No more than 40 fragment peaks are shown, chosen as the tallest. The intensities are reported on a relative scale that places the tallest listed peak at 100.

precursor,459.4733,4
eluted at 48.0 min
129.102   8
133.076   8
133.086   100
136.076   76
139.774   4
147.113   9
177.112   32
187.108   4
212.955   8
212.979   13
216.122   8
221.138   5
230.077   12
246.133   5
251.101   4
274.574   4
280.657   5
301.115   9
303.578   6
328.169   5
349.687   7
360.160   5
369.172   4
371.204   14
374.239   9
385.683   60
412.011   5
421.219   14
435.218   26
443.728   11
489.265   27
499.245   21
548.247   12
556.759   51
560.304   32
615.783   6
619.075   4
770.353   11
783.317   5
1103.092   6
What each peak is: y1 +K 147.113 | y3 +NI 374.239 | y4 +D 489.265 | y5 +A 560.304 | y5 2+ 280.657 | b3 +RVD 371.204 | b5 2+ +FH 328.169 | b6 +D 770.353 | b6 2+ 385.683 | b7 2+ +V 435.218 | b8 2+ +Q 499.245 | b9 2+ +D 556.759 | y1-H2O 129.102 | b9-NH3 2+ 548.247 | DN internal 230.077 | ADN internal 301.115 | Y immonium 136.076
Best match: RVDFHDVQDYADNIK, 99%
Modified residues: none
From protein: Ras-related protein Rab-24 (RAB24, F6Q1G9)
Protein positions: 133-147
Organism: Bos taurus
Measured neutral mass: 1833.864 Da
Residues whose order the peaks leave open: R1-D3, F4-H5, N13-I14

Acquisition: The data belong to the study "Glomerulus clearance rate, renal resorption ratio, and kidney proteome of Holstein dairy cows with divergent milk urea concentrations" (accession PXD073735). The biological source of the sample is Bos taurus. Experimental condition: strain: German Holstein; material: kidney cortex and medulla; medium: total mixed ration, 15% crude protein. Enzyme used for proteolysis: trypsin. MS/MS acquired on Q Exactive HF.